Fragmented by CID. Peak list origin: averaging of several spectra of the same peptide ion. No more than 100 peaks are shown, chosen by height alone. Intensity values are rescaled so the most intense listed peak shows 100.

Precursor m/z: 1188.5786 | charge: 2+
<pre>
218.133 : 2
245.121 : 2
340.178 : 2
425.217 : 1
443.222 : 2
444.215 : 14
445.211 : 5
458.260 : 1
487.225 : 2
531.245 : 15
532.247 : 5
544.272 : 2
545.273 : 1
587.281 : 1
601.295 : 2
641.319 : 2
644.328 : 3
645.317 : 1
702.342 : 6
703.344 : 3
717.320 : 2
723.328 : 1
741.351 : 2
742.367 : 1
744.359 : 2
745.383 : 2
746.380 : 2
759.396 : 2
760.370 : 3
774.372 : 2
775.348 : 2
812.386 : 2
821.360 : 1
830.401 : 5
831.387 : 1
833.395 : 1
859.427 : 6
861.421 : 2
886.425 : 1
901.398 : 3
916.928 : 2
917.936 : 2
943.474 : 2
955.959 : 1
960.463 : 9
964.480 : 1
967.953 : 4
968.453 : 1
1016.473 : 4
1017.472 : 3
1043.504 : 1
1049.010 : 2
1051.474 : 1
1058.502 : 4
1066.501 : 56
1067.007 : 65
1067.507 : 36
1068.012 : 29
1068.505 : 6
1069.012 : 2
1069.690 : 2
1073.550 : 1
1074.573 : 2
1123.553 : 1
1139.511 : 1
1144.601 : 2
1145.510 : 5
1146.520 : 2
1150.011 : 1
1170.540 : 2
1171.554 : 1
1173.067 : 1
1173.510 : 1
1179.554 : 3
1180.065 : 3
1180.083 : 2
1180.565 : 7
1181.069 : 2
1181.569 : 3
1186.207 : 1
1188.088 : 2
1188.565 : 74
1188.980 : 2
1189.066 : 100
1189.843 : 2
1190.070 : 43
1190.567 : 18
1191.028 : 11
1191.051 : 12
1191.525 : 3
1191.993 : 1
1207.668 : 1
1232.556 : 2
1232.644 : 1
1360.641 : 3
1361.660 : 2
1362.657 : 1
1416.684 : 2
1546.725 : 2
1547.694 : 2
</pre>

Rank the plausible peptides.
MIPTTGTGAWESALTNTLSPGDR
How sure: 0.99
Runners-up: -

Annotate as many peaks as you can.
444.215 = y4; 531.245 = y5; 644.328 = y6; 745.383 = y7; 859.427 = y8; 960.463 = y9; 1073.550 = y10; 1144.601 = y11; 1360.641 = y13; 1546.725 = y14; 916.928 = y18++; 1066.501 = y21++; 443.222 = b4; 544.272 = b5; 601.295 = b6; 702.342 = b7; 830.401 = b9; 1016.473 = b10; 1145.510 = b11; 1232.556 = b12; 1416.684 = b14; 425.217 = b4-H2O; 741.351 = b8-H2O; 812.386 = b9-H2O; 1179.554 = p-H2O++; 1188.565 = p++; 445.211 = y4 M+1; 532.247 = y5 M+1; 545.273 = b5 M+1; 703.344 = b7 M+1; 742.367 = b8-H2O M+1; 1017.472 = b10 M+1; 1067.007 = y21++ M+1; 1067.507 = y21++ M+2; 1068.012 = y21++ M+3; 1146.520 = b11 M+1; 1180.065 = p-H2O++ M+1; 1180.565 = p-H2O++ M+2; 1181.069 = p-H2O++ M+3; 1189.066 = p++ M+1; 1361.660 = y13 M+1; 1362.657 = y13 M+2

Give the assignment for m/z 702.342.
The peak at m/z 702.342 is assigned to b7, which represents the first 7 residues (MIPTTGT), charge 1+.